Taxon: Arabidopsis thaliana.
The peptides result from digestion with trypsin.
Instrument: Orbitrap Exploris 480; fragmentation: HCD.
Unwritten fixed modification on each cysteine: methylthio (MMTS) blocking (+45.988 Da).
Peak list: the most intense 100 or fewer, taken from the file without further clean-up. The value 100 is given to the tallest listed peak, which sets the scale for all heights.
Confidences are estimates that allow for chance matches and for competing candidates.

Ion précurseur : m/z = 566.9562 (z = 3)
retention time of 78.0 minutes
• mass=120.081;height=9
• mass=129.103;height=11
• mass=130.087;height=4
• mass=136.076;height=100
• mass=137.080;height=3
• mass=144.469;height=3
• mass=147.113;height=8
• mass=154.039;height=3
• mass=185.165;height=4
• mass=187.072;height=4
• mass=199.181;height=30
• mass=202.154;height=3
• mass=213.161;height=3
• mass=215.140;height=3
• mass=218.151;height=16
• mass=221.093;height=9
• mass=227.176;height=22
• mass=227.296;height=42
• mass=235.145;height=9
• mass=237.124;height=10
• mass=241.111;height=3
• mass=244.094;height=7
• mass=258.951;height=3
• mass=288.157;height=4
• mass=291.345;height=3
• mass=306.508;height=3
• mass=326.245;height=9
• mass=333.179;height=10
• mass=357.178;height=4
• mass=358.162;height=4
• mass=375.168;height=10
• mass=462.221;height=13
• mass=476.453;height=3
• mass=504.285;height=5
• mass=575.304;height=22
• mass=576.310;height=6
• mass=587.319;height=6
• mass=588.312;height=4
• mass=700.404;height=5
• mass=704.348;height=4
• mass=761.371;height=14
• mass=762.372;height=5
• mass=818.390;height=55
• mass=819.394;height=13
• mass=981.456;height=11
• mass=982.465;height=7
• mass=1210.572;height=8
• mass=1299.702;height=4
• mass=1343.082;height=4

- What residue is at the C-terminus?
  Lysine, K.

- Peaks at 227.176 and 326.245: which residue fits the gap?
  The gap equals 99.069 and corresponds to valine (V), which has a residue mass of 99.068.

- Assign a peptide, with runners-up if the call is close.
  ILVYGATYGGELEDAK
Probability: 0.99

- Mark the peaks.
  129.103 = y(1)-H2O, 130.087 = y(1)-NH3, 136.076 = imm. Y, 137.080 = imm. Y M+1, 147.113 = y(1), 185.165 = internal LV-CO, 187.072 = internal GE, 199.181 = a(2), 213.161 = internal LV, 218.151 = y(2), 221.093 = internal YG, 227.176 = b(2), 244.094 = internal GGE, 288.157 = y(5)²⁺, 326.245 = b(3), 333.179 = y(3), 357.178 = internal GGEL, 358.162 = internal LED, 462.221 = y(4), 575.304 = y(5), 576.310 = y(5) M+1, 700.404 = b(7)-H2O, 704.348 = y(6), 761.371 = y(7), 762.372 = y(7) M+1, 818.390 = y(8), 819.394 = y(8) M+1, 981.456 = y(9), 982.465 = y(9) M+1, 1210.572 = y(12)

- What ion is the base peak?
  m/z 136.076: imm. Y, the immonium ion of tyrosine.

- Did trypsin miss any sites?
  Missed sites: 0.